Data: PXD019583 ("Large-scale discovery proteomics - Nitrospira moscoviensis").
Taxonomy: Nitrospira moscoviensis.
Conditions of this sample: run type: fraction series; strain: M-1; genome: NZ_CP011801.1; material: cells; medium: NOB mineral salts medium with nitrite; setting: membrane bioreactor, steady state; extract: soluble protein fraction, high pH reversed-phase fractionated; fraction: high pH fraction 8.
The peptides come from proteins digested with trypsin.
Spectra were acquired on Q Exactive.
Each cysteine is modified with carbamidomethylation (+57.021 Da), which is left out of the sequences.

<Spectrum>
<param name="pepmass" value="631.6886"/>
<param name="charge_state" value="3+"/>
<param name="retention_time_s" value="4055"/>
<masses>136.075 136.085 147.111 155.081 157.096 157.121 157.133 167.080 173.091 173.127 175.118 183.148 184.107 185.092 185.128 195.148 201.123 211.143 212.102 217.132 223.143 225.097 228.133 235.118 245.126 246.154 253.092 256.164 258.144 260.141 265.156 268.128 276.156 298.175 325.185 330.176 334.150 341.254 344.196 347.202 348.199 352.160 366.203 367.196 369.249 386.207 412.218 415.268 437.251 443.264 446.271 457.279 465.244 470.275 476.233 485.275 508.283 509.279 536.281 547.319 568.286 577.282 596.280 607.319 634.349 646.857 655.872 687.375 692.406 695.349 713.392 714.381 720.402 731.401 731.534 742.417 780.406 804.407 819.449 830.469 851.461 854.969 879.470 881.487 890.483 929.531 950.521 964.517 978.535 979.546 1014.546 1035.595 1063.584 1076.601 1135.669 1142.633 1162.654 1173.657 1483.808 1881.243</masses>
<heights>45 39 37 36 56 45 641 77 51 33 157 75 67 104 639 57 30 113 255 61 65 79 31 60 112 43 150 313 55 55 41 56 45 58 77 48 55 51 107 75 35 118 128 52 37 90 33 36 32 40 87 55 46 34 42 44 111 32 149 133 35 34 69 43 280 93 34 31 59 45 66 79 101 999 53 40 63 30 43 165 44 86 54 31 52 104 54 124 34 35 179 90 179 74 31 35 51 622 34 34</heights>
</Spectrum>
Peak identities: {"y1": 175.118, "y2": 246.154, "y3": 347.202, "y4": 446.271, "y5": 547.319, "y6": 634.349, "y7": 731.401, "y7^2+": 366.203, "y8": 830.469, "y9": 929.531, "y10": 1076.601, "y11": 1173.657, "y12^2+": 655.872, "y15^2+": 819.449, "y16^2+": 854.969, "y17^2+": 890.483, "b2": 185.128, "b3": 256.164, "b4": 369.249, "b7": 720.402, "b9": 964.517, "b10": 1063.584, "b11": 1162.654, "y3-NH3": 330.176, "y5-H2O^2+": 265.156, "y7-NH3": 714.381, "y12-H2O^2+": 646.857, "y17-H2O^2+": 881.487, "a2": 157.133, "a4": 341.254, "a7": 692.406, "a10": 1035.595, "int TA-H2O": 155.081, "int PS-CO": 157.096, "int PS-H2O": 167.080, "int TA": 173.091, "int TV-CO": 173.127, "int PS": 185.092, "int TV": 201.123, "int PF-CO": 217.132, "int DH-CO": 225.097, "int HP": 235.118, "int PF": 245.126, "int DH": 253.092, "int PFV": 344.196, "int VDH": 352.160, "int PFVV": 443.264, "int LVDH": 465.244}
First choice: LAALVDHPFVVPSTVTAR (near certain)
Chemical formula: C87H141N23O24
Monoisotopic mass: 1892.0520 Da
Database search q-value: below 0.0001
Protein: Phosphoheptose isomerase (gmhA, A0A0K2GJ66)
Measured neutral mass: 1892.044 Da